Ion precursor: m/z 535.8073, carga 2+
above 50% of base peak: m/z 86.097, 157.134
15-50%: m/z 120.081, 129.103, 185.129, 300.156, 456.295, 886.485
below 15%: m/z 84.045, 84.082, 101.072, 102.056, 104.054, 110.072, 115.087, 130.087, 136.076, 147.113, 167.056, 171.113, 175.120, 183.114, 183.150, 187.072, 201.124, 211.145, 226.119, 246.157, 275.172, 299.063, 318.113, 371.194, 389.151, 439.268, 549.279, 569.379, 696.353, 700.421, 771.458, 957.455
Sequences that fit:
- AIDAMIPIGR(me), probability 50%
Matched peaks: Imm-L/I at 86.10, Imm-M at 104.05, a2 at 157.13, int. IG at 171.11, int. IP-CO at 183.15, b2 at 185.13, int. DA at 187.07, int. IP at 211.15, y2 at 246.16, b3 at 300.16, int. DAM at 318.11, b4 at 371.19, y4-NH3 at 439.27, y4 at 456.30, y5 at 569.38, y6 at 700.42, y7 at 771.46, y8 at 886.49

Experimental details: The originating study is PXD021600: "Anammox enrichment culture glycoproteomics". Species listed for the study: Candidatus Kuenenia stuttgartensis and Candidatus Brocadia sapporoensis. Digested with trypsin. Tandem mass spectra were obtained on Q Exactive by means of HCD fragmentation.